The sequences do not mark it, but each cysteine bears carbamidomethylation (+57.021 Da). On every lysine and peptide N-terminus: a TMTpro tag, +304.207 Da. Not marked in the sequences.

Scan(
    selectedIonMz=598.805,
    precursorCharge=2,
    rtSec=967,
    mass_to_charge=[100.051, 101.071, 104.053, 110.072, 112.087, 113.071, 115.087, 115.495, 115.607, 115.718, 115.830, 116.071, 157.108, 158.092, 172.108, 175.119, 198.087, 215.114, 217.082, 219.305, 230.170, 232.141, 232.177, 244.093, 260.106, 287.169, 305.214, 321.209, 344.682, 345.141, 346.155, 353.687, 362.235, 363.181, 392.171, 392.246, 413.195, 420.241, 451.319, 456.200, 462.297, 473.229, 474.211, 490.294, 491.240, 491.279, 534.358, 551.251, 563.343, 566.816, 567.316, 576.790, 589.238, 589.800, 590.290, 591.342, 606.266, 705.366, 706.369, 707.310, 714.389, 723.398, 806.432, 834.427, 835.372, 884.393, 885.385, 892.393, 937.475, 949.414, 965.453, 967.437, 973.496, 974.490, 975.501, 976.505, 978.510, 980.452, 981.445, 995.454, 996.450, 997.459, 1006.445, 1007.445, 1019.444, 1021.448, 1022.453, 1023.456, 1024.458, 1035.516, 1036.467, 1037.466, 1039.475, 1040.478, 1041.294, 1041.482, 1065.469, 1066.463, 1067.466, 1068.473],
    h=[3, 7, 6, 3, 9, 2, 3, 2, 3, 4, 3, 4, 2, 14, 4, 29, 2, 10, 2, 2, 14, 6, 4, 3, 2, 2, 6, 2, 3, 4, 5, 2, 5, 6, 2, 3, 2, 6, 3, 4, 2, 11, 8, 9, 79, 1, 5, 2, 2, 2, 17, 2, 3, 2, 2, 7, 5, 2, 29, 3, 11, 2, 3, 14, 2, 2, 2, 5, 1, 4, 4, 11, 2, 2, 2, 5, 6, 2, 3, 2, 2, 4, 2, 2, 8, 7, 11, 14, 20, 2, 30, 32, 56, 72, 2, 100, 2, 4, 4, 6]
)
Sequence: GQTDQMGR [99%]
Modifications: only the fixed ones
Molecular formula: C41[13C]7H82N14[15N]2O17S
Bond coverage: 7 of 7
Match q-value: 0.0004
Annotated peaks:
mz,ion
101.071,imm(Q)
104.053,imm(M)
112.087,imm(R-17)
157.108,y1-18
158.092,y1-17
175.119,y1
215.114,y2-17
232.141,y2
305.214,cleaved tag
345.141,int(QTD)
346.155,y3-17
362.235,b1
363.181,y3
462.297,a2
473.229,y4-18
474.211,y4-17
490.294,b2
491.240,y4
563.343,a3
589.238,y5-17
589.800,parent-18(2+)
590.290,parent-17(2+)
591.342,b3
606.266,y5
706.369,b4
707.310,y6
806.432,a5
834.427,b5
835.372,y7

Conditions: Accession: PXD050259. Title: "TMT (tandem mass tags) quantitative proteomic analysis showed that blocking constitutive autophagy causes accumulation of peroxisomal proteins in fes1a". The material is from Arabidopsis thaliana. Recorded for this sample: material: seedlings; medium: MS solid medium. The peptides come from proteins digested with trypsin. Spectra were acquired by HCD fragmentation; the instrument was Q Exactive HF.